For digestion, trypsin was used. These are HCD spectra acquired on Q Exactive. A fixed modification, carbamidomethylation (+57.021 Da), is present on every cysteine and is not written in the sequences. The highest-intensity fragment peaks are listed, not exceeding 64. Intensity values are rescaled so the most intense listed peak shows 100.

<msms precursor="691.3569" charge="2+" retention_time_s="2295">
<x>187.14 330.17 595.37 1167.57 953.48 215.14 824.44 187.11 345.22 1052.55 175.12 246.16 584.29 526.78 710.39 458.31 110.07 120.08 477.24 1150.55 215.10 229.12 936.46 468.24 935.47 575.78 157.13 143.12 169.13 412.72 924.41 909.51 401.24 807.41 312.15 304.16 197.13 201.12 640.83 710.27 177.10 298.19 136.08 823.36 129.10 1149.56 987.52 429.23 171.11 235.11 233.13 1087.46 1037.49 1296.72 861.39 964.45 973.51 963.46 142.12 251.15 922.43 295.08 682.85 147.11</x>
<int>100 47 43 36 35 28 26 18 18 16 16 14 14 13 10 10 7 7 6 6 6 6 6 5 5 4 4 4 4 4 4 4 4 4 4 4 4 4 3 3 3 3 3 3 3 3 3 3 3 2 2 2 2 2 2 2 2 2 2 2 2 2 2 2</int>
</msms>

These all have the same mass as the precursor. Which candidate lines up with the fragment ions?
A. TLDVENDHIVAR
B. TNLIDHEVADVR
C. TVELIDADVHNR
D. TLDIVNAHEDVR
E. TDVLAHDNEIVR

Answer: A
b and y ions matched: 20 for A, 2 for B, 6 for C, 8 for D and 5 for E.

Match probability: 99%
Marked peaks:
| m/z | ion |
|---|---|
| 175.12 | y_1 +R |
| 246.16 | y_2 +A |
| 345.22 | y_3 +V |
| 458.31 | y_4 +I |
| 595.37 | y_5 +H |
| 710.39 | y_6 +D |
| 824.44 | y_7 +N |
| 412.72 | y_7++ |
| 953.48 | y_8 +E |
| 477.24 | y_8++ |
| 1052.55 | y_9 +V |
| 526.78 | y_9++ |
| 1167.57 | y_10 +D |
| 584.29 | y_10++ |
| 640.83 | y_11++ +L |
| 215.14 | b_2 +TL |
| 330.17 | b_3 +D |
| 429.23 | b_4 +V |
| 924.41 | b_8 |
| 1037.49 | b_9 +I |
| 807.41 | y_7-NH3 |
| 935.47 | y_8-H2O |
| 468.24 | y_8-H2O++ |
| 1149.56 | y_10-H2O |
| 1150.55 | y_10-NH3 |
| 575.78 | y_10-NH3++ |
| 197.13 | b_2-H2O |
| 312.15 | b_3-H2O |
| 187.14 | a_2 |
| 401.24 | a_4 |
| 682.85 | p-NH3++ |
| 143.12 | internal-VA-CO |
| 171.11 | internal-VA |
| 187.11 | internal-DV-CO |
| 201.12 | internal-LD-CO |
| 215.10 | internal-DV |
| 229.12 | internal-LD |
| 251.15 | internal-HI |
| 110.07 | H immonium |